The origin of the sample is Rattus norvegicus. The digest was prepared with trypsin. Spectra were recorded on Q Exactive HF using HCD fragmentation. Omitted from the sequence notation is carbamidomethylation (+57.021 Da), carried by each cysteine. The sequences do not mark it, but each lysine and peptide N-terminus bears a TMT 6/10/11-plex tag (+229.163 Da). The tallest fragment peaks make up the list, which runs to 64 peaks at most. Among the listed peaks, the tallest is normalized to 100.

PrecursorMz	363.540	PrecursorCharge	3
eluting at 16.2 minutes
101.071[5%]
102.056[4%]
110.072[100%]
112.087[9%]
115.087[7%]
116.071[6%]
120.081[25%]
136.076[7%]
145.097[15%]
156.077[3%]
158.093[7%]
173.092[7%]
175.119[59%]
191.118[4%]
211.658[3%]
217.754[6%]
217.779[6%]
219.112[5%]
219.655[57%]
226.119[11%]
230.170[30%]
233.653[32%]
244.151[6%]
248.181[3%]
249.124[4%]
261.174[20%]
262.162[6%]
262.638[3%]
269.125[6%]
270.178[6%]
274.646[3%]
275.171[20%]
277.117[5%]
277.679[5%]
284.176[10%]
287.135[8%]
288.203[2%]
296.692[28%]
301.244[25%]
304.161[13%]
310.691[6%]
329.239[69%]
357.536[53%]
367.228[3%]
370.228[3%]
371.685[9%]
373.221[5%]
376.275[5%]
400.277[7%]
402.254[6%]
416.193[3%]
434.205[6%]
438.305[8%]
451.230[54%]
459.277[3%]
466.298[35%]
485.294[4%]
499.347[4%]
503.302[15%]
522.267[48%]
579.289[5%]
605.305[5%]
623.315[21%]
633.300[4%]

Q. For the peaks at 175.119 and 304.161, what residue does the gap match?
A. The separation is 129.042, consistent with glutamate (E) at residue mass 129.043.

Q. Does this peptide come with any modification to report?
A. No.

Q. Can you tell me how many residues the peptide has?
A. Length: 7 residues.

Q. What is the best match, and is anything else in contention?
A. VHTAFER [very strong, 99%]

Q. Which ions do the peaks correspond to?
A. 102.056 immonium E, 110.072 immonium H, 112.087 immonium R-NH3, 120.081 immonium F, 145.097 internal TA-CO, 158.093 y1-NH3, 173.092 internal TA, 175.119 y1, 191.118 internal AF-CO, 219.112 internal AF, 226.119 y3^2, 230.170 tag ion, 233.653 b2^2, 249.124 internal FE-CO, 275.171 b3-H2O^2, 277.117 internal FE, 284.176 b3^2, 287.135 y2-NH3, 301.244 a1, 304.161 y2, 310.691 b4-H2O^2, 329.239 b1, 357.536 precursor-H2O^3, 371.685 y6-H2O^2, 434.205 y3-NH3, 438.305 a2, 451.230 y3, 466.298 b2, 522.267 y4, 605.305 y5-H2O, 623.315 y5

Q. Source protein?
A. Spectrin beta chain (LOC314251, A6HCB4), residues 1847 to 1853 (shared; other genes: 1).

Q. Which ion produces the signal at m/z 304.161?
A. The identity of the m/z 304.161 peak is y2: the last 2 residues (ER), charge 1+.